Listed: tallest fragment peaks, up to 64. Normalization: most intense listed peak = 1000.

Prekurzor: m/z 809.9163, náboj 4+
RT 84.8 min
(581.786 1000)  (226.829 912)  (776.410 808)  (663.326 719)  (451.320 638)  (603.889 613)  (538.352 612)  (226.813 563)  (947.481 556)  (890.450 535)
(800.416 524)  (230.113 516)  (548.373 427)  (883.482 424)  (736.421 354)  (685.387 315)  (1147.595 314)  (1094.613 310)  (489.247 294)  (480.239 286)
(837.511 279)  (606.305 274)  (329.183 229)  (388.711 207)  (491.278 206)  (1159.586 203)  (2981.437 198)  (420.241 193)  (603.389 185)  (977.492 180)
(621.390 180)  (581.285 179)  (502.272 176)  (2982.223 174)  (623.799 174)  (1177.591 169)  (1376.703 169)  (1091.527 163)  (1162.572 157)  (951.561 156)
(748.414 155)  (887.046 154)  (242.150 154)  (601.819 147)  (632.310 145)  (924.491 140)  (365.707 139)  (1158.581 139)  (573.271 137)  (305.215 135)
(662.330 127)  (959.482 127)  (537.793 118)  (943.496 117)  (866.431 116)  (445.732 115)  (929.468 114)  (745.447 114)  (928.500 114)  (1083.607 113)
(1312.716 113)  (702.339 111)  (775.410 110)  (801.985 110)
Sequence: (+304.21)-DAN(+0.98)GINSNATSASLQLTQTLFDMSK(+304.21) [fairly confident, 90%]
Explained intensity: 29%
Backbone bonds with an ion: 11 of 24
Neutral mass: 3235.636 Da
Annotation: y1 451.320; y2 538.352; b1 420.241; b2 491.278; b3 606.305; b4 663.326; b5 776.410; b6 890.450; b7 977.492; b8 1091.527; b9 1162.572; b7-H2O 959.482; a5 748.414; SLQ internal 329.183; tag ion 305.215

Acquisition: Digestion of the proteins employed trypsin. Instrument = Orbitrap Fusion Lumos.